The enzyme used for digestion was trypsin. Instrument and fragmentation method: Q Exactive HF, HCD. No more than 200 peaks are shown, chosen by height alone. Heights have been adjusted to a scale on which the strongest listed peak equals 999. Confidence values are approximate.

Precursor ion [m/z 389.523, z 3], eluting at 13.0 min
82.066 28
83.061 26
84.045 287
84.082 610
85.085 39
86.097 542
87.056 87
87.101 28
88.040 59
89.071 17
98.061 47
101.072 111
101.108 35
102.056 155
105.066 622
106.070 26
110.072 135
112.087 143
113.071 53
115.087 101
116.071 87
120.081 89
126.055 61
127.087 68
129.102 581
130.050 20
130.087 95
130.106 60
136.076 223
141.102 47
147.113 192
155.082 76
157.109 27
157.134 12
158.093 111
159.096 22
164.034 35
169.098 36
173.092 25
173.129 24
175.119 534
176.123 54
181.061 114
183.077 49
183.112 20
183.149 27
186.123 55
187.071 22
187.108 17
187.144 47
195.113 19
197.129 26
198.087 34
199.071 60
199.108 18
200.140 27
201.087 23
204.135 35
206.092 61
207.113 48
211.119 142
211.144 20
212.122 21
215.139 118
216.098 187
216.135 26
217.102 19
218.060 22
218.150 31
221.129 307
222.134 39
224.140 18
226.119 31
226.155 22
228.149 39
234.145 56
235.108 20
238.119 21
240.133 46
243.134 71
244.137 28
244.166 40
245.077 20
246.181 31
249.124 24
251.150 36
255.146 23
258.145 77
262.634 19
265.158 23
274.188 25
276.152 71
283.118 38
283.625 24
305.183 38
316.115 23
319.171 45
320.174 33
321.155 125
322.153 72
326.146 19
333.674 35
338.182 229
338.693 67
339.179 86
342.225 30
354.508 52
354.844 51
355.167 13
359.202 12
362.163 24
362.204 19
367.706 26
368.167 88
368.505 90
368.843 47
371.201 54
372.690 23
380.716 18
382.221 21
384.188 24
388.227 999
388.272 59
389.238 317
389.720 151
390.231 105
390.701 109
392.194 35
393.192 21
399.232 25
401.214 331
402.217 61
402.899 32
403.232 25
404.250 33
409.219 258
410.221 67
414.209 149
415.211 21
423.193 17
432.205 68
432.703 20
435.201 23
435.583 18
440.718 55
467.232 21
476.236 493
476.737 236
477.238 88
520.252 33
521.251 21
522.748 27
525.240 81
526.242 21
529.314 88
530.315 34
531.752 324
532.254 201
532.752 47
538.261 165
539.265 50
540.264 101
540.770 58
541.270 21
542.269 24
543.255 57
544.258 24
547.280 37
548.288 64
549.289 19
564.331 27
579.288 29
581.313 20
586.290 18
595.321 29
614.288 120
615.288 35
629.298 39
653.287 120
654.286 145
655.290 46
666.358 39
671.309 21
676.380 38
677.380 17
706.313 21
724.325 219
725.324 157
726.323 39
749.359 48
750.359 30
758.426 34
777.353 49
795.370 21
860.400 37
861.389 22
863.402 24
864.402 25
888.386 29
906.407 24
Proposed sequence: SQARADEAYR [secure]
Mods: none | Formula: C47H75N17O18 | Calculated mass: 1165.5476 Da | Explained intensity: 35% | Bonds covered: 9 of 9 | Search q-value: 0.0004 | Precursor neutral mass: 1165.547 Da | Order taken from the database: none
Assigned peaks:
175.119  y1
338.182  y2
409.219  y3
538.261  y4
653.287  y5
724.325  y6
440.718  y7^2
476.236  y8^2
540.264  y9^2
216.098  b2
629.298  b6
157.109  y1-H2O
158.093  y1-NH3
320.174  y2-H2O
321.155  y2-NH3
392.194  y3-NH3
520.252  y4-H2O
706.313  y6-H2O
863.402  y7-NH3
432.205  y7-NH3^2
467.232  y8-H2O^2
531.752  y9-NH3^2
198.087  b2-H2O
199.071  b2-NH3
249.124  b5-NH3^2
316.115  ADE internal
414.209  ARAD internal
84.045  imm E-H2O
88.040  imm D
101.072  imm Q
102.056  imm E
112.087  imm R-NH3
136.076  imm Y
159.096  y1-NH3 M+1
176.123  y1 M+1
217.102  b2 M+1
410.221  y3 M+1
415.211  ARAD internal M+1
432.703  y7-NH3^2 M+1
476.737  y8^2 M+1
477.238  y8^2 M+2
521.251  y4-H2O M+1
532.254  y9-NH3^2 M+1
532.752  y9-NH3^2 M+2
539.265  y4 M+1
540.770  y9^2 M+1
541.270  y9^2 M+2
725.324  y6 M+1
726.323  y6 M+2
864.402  y7-NH3 M+1